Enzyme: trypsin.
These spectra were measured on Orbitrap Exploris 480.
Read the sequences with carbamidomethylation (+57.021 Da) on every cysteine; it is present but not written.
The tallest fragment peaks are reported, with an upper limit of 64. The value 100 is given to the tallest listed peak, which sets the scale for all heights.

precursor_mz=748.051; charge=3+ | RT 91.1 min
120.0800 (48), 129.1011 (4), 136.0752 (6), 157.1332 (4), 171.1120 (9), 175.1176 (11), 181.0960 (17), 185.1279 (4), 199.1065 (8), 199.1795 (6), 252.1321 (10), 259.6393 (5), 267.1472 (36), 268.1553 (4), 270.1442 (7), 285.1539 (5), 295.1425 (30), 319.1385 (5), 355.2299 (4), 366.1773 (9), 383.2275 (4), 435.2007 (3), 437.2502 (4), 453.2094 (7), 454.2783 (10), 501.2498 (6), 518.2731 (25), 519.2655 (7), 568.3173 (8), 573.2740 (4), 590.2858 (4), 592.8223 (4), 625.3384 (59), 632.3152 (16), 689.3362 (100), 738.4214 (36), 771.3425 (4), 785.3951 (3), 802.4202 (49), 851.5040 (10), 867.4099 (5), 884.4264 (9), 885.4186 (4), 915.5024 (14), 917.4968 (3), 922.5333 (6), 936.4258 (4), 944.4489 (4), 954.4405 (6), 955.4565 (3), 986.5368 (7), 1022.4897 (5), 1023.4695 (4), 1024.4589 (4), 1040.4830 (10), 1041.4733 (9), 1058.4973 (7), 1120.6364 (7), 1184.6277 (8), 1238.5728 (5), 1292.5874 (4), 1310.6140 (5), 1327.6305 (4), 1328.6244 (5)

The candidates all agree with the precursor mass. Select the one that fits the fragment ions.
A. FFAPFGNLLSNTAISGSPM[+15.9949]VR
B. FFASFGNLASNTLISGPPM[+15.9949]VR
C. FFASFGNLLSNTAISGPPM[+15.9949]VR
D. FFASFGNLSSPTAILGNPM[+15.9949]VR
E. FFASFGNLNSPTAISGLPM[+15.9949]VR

Choice D (FFASFGNLSSPTAILGNPM[+15.9949]VR). The counts of b and y ions that match are 5 for A, 9 for B, 8 for C, 17 for D and 8 for E.

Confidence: 99%
Fragment ions:
- 120.08: imm F
- 157.13: internal AI-CO
- 171.11: internal LG
- 175.12: y1
- 181.10: internal PT-H2O
- 185.13: internal AI
- 199.11: internal PT
- 252.13: internal PTA-H2O
- 259.64: y4^2
- 267.15: a2
- 270.14: internal PTA
- 285.15: internal GNL
- 295.14: b2
- 319.14: internal FGN
- 355.23: internal AILG
- 366.18: b3
- 383.23: internal PTAI
- 435.20: b4-H2O
- 453.21: b4
- 454.28: y4-CH4SO
- 501.25: y4-NH3
- 518.27: y4
- 568.32: y5-CH4SO
- 592.82: y11^2
- 625.34: y6-CH4SO
- 632.32: y5
- 689.34: y6
- 738.42: y7-CH4SO
- 771.34: b7
- 785.40: y7-NH3
- 802.42: y7
- 851.50: y8-CH4SO
- 884.43: b8
- 915.50: y8
- 986.54: y9
- 1040.48: b10-H2O
- 1058.50: b10
- 1120.64: y11-CH4SO
- 1184.63: y11
- 1238.57: b12-H2O
- 1327.63: b13
- 1328.62: b13 13C